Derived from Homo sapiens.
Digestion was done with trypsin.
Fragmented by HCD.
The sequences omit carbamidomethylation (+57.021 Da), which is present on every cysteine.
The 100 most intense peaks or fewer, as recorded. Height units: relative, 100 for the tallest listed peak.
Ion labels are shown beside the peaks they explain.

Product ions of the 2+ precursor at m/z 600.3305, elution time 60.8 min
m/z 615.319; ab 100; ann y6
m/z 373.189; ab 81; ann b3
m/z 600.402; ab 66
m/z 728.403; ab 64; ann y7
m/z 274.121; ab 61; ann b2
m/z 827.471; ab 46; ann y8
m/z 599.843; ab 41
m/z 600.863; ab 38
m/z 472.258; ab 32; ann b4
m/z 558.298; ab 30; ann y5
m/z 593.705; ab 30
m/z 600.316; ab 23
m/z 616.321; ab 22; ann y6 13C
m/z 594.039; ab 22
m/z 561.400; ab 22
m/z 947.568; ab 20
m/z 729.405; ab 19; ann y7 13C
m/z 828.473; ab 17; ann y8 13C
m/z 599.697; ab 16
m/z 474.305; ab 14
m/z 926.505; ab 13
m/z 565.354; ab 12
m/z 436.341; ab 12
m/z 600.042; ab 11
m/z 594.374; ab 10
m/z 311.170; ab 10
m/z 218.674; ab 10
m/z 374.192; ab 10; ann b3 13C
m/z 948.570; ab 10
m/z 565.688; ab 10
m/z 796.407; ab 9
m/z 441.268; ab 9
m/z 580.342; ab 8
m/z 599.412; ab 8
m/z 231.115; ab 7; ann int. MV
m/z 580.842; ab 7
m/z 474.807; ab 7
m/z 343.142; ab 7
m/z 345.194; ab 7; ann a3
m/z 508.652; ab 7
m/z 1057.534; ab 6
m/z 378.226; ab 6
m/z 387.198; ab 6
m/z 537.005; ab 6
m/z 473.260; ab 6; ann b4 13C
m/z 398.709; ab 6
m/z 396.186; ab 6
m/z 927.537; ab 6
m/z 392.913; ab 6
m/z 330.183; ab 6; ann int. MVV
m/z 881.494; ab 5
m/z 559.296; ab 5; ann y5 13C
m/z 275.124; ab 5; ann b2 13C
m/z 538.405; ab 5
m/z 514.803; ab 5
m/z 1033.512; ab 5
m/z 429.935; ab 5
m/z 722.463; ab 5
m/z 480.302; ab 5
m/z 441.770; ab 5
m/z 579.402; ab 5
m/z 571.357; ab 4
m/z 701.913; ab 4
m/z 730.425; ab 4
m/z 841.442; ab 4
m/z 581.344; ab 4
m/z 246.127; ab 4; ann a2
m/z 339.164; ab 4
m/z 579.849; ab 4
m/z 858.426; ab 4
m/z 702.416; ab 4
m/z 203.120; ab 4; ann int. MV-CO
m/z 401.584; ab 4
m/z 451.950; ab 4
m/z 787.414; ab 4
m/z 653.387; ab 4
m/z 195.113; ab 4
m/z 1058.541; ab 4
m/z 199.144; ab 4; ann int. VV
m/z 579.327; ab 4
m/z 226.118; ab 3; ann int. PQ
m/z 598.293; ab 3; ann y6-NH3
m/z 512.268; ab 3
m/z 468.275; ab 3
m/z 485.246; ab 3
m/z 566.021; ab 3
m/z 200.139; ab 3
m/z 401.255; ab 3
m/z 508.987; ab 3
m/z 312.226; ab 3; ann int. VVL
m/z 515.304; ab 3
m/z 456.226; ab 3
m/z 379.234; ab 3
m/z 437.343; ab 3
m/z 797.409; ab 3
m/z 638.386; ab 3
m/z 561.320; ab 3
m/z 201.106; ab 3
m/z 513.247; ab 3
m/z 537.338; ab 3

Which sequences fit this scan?
(carb)-VMVVLGPQTGR - almost certain, 99%